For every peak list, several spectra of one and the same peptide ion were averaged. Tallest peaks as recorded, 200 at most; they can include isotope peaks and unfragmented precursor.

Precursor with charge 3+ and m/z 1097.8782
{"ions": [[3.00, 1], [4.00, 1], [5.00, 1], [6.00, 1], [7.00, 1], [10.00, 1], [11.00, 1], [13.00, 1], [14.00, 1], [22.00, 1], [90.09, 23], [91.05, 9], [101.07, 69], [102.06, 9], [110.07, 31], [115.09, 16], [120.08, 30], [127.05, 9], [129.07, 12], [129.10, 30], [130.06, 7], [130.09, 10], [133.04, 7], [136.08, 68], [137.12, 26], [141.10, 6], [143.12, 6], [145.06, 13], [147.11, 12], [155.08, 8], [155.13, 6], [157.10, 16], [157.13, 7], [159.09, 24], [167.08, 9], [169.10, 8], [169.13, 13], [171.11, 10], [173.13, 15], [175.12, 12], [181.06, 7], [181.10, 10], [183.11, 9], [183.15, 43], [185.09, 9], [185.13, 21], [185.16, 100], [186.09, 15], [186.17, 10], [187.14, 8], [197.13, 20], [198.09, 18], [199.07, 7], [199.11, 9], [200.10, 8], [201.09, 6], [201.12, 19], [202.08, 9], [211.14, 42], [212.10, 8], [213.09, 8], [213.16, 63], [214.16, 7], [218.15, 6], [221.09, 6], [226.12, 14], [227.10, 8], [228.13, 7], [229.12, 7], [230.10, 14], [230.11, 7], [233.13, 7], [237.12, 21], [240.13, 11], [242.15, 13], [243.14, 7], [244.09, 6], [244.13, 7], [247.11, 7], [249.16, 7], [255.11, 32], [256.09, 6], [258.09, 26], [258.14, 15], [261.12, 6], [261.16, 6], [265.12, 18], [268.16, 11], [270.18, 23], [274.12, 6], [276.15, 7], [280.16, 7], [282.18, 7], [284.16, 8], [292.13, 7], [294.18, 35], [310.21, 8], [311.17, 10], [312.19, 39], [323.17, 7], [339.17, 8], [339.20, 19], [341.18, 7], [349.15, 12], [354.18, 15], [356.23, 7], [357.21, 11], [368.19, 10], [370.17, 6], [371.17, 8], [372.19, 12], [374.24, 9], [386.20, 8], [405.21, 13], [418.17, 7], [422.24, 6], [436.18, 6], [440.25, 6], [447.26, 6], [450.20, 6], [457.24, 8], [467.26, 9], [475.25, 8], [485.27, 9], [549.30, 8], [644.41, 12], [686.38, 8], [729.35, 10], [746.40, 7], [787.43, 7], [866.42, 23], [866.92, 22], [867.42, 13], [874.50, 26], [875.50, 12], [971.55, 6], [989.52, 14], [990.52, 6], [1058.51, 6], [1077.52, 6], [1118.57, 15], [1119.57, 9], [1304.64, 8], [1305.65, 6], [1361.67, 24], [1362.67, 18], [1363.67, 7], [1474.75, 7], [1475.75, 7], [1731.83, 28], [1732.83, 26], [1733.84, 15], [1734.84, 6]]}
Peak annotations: y1 +K (147.11) | y2 +E (276.15) | y5 +RLV (644.41) | y7 +TE (874.50) | y8 +D (989.52) | y9 +E (1118.57) | y10 +W (1304.64) | y11 +G (1361.67) | y12 +L (1474.75) | y14 +PC(+57.02) (1731.83) | y14^2+ (866.42) | b2 +IV (213.16) | b3 +G (270.18) | b4 +S (357.21) | b5 +Q (485.27) | y1-H2O (129.10) | y1-NH3 (130.09) | y2-H2O (258.14) | b4-H2O (339.20) | b5-H2O (467.26) | a2 (185.16) | internal VGS-H2O (226.12) | internal VGS (244.13) | internal PLT-H2O (294.18) | internal PLT (312.19) | internal YGQ (349.15) | internal GSQP (370.17) | internal PC(+57.02)L (371.17) | internal VGSQ (372.19) | internal GQSI (386.20) | internal YGQS (436.18) | internal QPLT (440.25) | internal TYGQ (450.20) | internal PLTY (475.25) | imm Q (101.07) | imm E (102.06) | imm C(cam) (133.04) | imm Y (136.08) | imm W (159.09) | a2 M+1 (186.17) | b2 M+1 (214.16) | y14^2+ M+1 (866.92) | y14^2+ M+2 (867.42) | y7 M+1 (875.50) | y8 M+1 (990.52) | y9 M+1 (1119.57) | y10 M+1 (1305.65) | y11 M+1 (1362.67) | y11 M+2 (1363.67) | y12 M+1 (1475.75) | y14 M+1 (1732.83) | y14 M+2 (1733.84) | y14 M+3 (1734.84)
Interpretation: IVGSQPLTYGQSITDPC(+57.02)LGWEDTERLVEK
Reliability: near certain, 99%
Could also be: none
Formula: C144H227N37O49S; Intensity explained: 49%; Backbone bonds with an ion: 14 of 28; From protein: Phospho-2-dehydro-3-deoxyheptonate aldolase, Trp-sensitive (aroH, P00887); Residues: 311-339

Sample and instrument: The analysed material came from Escherichia coli. Fragmentation type: HCD.